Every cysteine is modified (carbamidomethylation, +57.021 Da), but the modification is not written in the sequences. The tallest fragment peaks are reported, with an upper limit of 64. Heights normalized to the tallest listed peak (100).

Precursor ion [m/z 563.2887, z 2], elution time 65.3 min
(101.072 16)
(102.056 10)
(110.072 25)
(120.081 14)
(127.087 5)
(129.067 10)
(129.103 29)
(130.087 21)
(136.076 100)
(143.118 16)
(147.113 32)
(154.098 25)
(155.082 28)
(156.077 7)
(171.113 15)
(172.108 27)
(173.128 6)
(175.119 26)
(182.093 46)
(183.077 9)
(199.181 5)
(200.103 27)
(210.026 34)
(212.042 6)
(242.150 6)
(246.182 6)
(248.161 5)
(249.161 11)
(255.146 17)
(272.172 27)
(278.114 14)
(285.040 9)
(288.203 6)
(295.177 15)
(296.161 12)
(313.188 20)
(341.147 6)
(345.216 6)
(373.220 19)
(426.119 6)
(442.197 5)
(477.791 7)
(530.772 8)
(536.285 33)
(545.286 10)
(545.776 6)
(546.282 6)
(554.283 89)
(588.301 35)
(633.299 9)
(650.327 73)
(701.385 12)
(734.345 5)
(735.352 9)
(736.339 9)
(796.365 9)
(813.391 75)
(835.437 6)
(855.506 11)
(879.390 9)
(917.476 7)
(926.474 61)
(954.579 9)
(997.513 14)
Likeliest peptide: QALYNYTPR
Certainty: confident, 99%
Could also be: none found
Molecular formula: C51H76N14O15; Calculated mass: 1124.5615 Da; Error: +1.2 ppm; Matched intensity: 61%; Bond coverage: 8 of 8; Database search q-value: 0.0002; Protein match: Sorbin and SH3 domain-containing protein 2 (SORBS2, O94875); Residues whose order the peaks leave open: none
Peak labels:
| m/z | ion |
|---|---|
| 101.072 | a1+ |
| 136.076 | immonium Y |
| 172.108 | a2+ |
| 175.119 | y1+ |
| 182.093 | b2-H2O+ |
| 183.077 | b2-NH3+ |
| 200.103 | b2+ |
| 255.146 | y2-NH3+ |
| 272.172 | y2+ |
| 278.114 | int(YN) |
| 295.177 | b3-H2O+ |
| 296.161 | b3-NH3+ |
| 313.188 | b3+ |
| 373.220 | y3+ |
| 536.285 | y4+ |
| 554.283 | precursor-H2O++ |
| 633.299 | y5-NH3+ |
| 650.327 | y5+ |
| 735.352 | b6-H2O+ |
| 736.339 | b6-NH3+ |
| 796.365 | y6-NH3+ |
| 813.391 | y6+ |
| 926.474 | y7+ |
| 997.513 | y8+ |

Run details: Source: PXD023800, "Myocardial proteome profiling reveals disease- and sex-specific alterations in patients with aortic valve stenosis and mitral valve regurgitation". organism=Homo sapiens. Recorded for this sample: run type: pooled QC; method: Q Exactive HF-X, label-free data-dependent acquisition, unfractionated. Digestion protease: trypsin. The spectra were recorded with HCD fragmentation.